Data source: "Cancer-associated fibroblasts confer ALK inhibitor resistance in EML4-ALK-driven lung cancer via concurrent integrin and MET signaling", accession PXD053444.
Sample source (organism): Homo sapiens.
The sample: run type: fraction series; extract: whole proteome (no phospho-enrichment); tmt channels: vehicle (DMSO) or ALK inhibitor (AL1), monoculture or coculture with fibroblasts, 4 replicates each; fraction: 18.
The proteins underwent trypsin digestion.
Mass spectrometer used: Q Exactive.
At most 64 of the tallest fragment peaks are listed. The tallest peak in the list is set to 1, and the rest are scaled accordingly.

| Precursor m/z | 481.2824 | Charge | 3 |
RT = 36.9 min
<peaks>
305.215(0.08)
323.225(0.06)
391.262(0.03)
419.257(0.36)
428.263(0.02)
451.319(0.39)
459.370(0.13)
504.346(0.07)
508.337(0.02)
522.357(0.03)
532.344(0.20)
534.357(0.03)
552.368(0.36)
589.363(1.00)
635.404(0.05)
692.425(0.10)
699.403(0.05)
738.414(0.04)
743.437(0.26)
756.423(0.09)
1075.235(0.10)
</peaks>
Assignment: [TMTpro]-NLGPGM[Oxidation]TK[TMTpro] (confidence 0.99)
PTMs: a TMTpro tag on the N-terminus, oxidation on M6 and a TMTpro tag on K8
Chemical formula: C50[13C]14H110N12[15N]4O18S
Monoisotopic mass: 1440.8256 Da
Backbone bonds with an ion: 7 of 7
Protein: Vinculin (VCL, P18206)
Protein positions: 163-170
Marked peaks:
cleaved tag: 305.215
a1: 391.262
b1: 419.257
y1: 451.319
a2: 504.346
b2: 532.344
y2-H2O: 534.357
y2: 552.368
b3: 589.363
y3-CH4SO: 635.404
y4-CH4SO: 692.425
y3: 699.403
y4-H2O: 738.414
b5: 743.437
y4: 756.423